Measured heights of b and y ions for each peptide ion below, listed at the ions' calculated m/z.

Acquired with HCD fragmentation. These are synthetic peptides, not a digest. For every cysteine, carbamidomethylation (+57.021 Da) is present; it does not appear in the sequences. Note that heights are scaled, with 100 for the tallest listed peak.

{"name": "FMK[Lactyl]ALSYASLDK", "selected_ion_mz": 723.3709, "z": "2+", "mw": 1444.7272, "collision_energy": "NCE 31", "mz": [147.1128,262.1397,279.1162,462.2558,479.2323,533.2930,550.2694,584.3164,592.8046,649.8367,650.3181,663.3535,696.3563,783.3883,896.4724,913.4488,967.5095,984.4859,1167.6256], "I": [51,17,31,46,62,43,22,23,5,8,1,31,28,29,60,14,100,1,68], "ion": ["y1","y2","b2","y4","b3","y5","b4","y10++","b10++","y11++","b11++","b5","y6","y7","y8","b7","y9","b8","y10"]}

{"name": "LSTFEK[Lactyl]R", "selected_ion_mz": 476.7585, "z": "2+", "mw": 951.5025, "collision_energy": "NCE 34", "mz": [175.1190,201.1234,302.1711,326.1767,375.2350,376.7005,504.2776,578.2820,651.3461,752.3937,839.4258], "I": [38,21,1,12,51,2,62,2,68,95,100], "ion": ["y1","b2","b3","y4++","y2","y5++","y3","b5","y4","y5","y6"]}

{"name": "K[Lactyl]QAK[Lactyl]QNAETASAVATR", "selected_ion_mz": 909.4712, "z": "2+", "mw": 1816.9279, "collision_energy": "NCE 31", "mz": [175.1190,276.1666,329.1819,347.2037,400.2191,517.3093,600.3351,604.3413,651.3203,675.3784,728.3937,736.3730,776.4261,905.4687,976.5058,1090.5487,1218.6073,1418.7234,1489.7605], "I": [76,23,100,93,69,40,12,49,45,26,8,79,20,35,27,15,32,47,59], "ion": ["y1","y2","b2","y3","b3","y5","b4","y6","b11++","y7","b5","b13++","y8","y9","y10","y11","y12","y13","y14"]}

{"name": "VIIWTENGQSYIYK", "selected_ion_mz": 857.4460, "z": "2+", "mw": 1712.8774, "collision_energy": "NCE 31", "mz": [147.1128,213.1598,310.1761,326.2438,423.2602,673.3555,694.8277,858.4356,972.4785,1041.5364,1101.5211,1202.5688,1388.6481,1501.7322], "I": [16,83,7,11,9,7,4,100,23,3,13,22,4,1], "ion": ["y1","b2","y2","b3","y3","y5","y11++","y7","y8","b9","y9","y10","y11","y12"]}

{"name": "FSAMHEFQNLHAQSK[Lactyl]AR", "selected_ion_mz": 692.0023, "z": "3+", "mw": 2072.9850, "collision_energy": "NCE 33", "mz": [175.1190,235.1077,246.1561,306.1448,435.2330,533.3042,546.7320,548.7965,574.2442,661.3628,686.3600,703.2868,732.3999,750.8813,771.3513,819.4108,850.3552,869.4588,884.9310,920.4496,978.4138,982.5428,1092.4568,1096.5858,1205.5408,1224.6444,1371.7128], "I": [44,10,6,18,26,14,5,5,6,36,19,11,100,24,4,41,8,54,11,5,5,10,14,11,14,6,10], "ion": ["y1","b2","y2","b3","y7++","y4","b9++","y9++","b5","y5","y11++","b6","y6","y12++","b13++","y13++","b7","y7","y14++","y15++","b8","y8","b9","y9","b10","y10","y11"]}

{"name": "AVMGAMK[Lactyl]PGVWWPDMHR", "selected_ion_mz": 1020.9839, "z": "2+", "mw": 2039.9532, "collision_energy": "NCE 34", "mz": [171.1128,175.1190,312.1779,430.2119,443.2184,655.2980,761.3685,841.3774,1027.4567,1183.5465,1280.5994,1480.7155,1611.7559,1739.8145], "I": [9,21,3,13,25,27,4,12,18,7,100,6,8,4], "ion": ["b2","y1","y2","b5","y3","y5","b7","y6","y7","y9","y10","y11","y12","y14"]}

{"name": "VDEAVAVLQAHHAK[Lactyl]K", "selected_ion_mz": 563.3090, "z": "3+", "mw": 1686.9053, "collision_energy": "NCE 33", "mz": [147.1128,215.1026,344.1452,346.6956,347.2289,382.2141,415.1823,418.2660,446.2434,502.7854,514.2507,552.3196,555.3250,585.2878,587.8382,637.3724,672.8909,692.3839,737.4122,763.4210,771.4072,794.9257,891.4796,1004.5636,1103.6320,1174.6691,1273.7375], "I": [16,95,37,2,25,3,48,23,10,50,3,42,39,10,100,57,42,40,31,50,2,43,50,83,33,42,5], "ion": ["y1","b2","b3","y5++","y2","y6++","b4","y3","y7++","y8++","b5","y9++","y4","b6","y10++","y11++","y12++","y5","y13++","y6","b14++","y14++","y7","y8","y9","y10","y11"]}

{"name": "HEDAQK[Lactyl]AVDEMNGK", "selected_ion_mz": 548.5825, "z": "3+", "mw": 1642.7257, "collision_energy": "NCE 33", "mz": [147.1128,204.1343,267.1088,318.1772,382.1357,391.1774,396.6815,426.6960,432.2000,449.2177,453.1729,578.2603,581.2314,598.2650,693.2872,781.3475,792.3557,852.3846,863.3928,951.4531,1063.5088,1195.5226], "I": [4,11,17,23,11,46,1,3,6,17,17,19,49,100,55,26,43,21,28,1,4,1], "ion": ["y1","y2","b2","y3","b3","b6++","y7++","b7++","y8++","y4","b4","y5","b5","b10++","y6","b6","y7","b7","y8","b8","y9","b10"]}

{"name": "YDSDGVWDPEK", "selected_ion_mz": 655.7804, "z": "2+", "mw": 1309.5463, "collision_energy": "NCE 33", "mz": [147.1128,276.1554,279.0975,373.2082,488.2351,674.3144,773.3828,830.4043,945.4312,1032.4633,1147.4902], "I": [19,5,32,100,18,23,4,25,8,36,18], "ion": ["y1","y2","b2","y3","y4","y5","y6","y7","y8","y9","y10"]}

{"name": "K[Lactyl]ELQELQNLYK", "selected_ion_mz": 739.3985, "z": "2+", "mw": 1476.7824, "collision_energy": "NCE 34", "mz": [147.1128,310.1761,330.1660,423.2602,443.2500,665.3617,907.4883], "I": [43,34,40,11,8,40,100], "ion": ["y1","y2","b2","y3","b3","y5","y7"]}

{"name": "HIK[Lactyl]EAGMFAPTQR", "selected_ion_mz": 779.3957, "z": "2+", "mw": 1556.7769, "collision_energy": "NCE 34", "mz": [175.1190,251.1503,360.1954,451.2664,501.2780,572.3151,580.3090,651.3461,719.3835,839.4080,850.4240,907.4454,978.4825,986.4764,1057.5135,1107.5251,1307.6412,1420.7253], "I": [24,38,5,7,14,7,8,5,7,4,5,20,28,5,4,30,100,17], "ion": ["y1","b2","y6++","b3","y4","y5","b4","b5","y6","b7","y7","y8","y9","b8","b9","y10","y11","y12"]}

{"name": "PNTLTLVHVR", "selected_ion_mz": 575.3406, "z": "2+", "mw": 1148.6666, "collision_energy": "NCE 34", "mz": [175.1190,212.1030,274.1874,313.1506,362.7269,411.2463,419.2689,426.2347,510.3147,526.8142,527.2824,623.3987,640.3665,724.4464,739.4349,837.5305,876.4938,938.5782,975.5622,1052.6211], "I": [24,53,7,40,2,23,3,3,29,2,2,33,2,100,1,44,1,66,1,44], "ion": ["y1","b2","y2","b3","y6++","y3","y7++","b4","y4","y9++","b5","y5","b6","y6","b7","y7","b8","y8","b9","y9"]}

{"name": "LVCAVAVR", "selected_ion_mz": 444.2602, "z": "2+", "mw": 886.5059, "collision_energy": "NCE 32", "mz": [175.1190,213.1598,222.6501,274.1874,338.1840,345.2245,373.1904,387.7182,444.2929,515.3300,543.2960,675.3607,713.4014,774.4291], "I": [31,19,1,4,21,13,10,2,100,28,1,85,1,11], "ion": ["y1","b2","y4++","y2","y6++","y3","b3","y7++","y4","y5","b5","y6","b7","y7"]}

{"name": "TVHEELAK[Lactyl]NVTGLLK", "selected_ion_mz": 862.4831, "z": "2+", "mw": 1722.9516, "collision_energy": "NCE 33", "mz": [147.1128,201.1234,260.1969,338.1823,373.2809,430.3024,467.2249,531.3501,547.7775,596.2675,597.3117,630.4185,676.3463,709.3515,744.4614,762.4250,780.3887,944.5775,980.5048,1015.6146,1094.5476,1128.6987,1193.6161,1257.7413,1351.6852,1386.7838,1523.8428], "I": [27,8,32,77,9,28,22,42,9,37,8,14,5,21,21,100,31,36,19,53,20,41,15,42,7,51,16], "ion": ["y1","b2","y2","b3","y3","y4","b4","y5","b9++","b5","b10++","y6","b12++","b6","y7","y13++","b7","y8","b8","y9","b9","y10","b10","y11","b12","y12","y13"]}